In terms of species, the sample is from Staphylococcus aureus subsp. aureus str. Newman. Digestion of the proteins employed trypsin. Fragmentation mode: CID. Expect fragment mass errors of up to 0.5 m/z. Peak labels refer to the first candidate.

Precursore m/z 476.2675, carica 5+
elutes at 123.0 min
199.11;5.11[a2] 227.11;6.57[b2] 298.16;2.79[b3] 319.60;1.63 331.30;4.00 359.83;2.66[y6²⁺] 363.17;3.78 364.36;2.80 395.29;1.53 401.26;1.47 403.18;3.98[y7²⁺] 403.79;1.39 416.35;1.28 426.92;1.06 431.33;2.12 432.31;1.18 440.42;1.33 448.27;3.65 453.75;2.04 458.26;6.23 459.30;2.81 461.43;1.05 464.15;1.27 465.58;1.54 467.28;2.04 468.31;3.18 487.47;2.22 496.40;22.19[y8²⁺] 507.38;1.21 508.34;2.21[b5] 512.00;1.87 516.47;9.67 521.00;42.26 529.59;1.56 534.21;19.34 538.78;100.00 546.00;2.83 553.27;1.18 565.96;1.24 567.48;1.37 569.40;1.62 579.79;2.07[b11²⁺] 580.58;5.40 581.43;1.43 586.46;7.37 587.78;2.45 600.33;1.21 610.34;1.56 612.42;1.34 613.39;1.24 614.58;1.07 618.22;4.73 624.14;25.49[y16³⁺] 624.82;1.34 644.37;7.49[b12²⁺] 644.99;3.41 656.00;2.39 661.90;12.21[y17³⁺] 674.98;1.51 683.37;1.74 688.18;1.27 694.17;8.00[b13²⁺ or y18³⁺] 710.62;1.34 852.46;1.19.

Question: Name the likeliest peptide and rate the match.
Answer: LLAPILVHTAEEVWSHTPHVK [firm, 99%]

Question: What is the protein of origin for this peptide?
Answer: Isoleucine--tRNA ligase (ileS, A6QG93), residues 755 to 775.